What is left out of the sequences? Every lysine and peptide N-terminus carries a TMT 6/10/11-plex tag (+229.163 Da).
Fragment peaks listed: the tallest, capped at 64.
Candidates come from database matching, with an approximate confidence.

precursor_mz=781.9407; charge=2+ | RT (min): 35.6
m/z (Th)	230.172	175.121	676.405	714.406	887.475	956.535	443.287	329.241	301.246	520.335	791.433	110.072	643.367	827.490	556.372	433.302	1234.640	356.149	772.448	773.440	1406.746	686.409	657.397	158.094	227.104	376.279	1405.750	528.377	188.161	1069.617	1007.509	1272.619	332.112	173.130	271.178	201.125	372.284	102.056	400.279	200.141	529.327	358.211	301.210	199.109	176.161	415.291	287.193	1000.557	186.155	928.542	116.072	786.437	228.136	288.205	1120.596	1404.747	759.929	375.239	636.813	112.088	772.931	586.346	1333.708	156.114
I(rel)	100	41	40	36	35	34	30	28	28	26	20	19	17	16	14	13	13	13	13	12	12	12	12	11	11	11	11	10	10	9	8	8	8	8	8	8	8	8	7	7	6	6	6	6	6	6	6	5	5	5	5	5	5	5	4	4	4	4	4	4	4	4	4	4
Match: VNITDDLSTSLR - 0.99
Modified residues: only the fixed ones; Mass error: +9.9 ppm; Share of listed intensity explained: 52%
Ions assigned:
175.121	y1
288.205	y2
375.239	y3
676.405	y6
791.433	y7
1007.509	y9
1120.596	y10
1234.640	y11
329.241	b1
443.287	b2
556.372	b3
772.448	b5
887.475	b6
1000.557	b7
158.094	y1-NH3
271.178	y2-NH3
358.211	y3-NH3
301.246	a1
415.291	a2
528.377	a3
772.931	precursor-H2O++
332.112	internal TDD
112.088	imm R-NH3
230.172	tag ion

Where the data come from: The sample was digested using trypsin. The peptide ions were fragmented by HCD.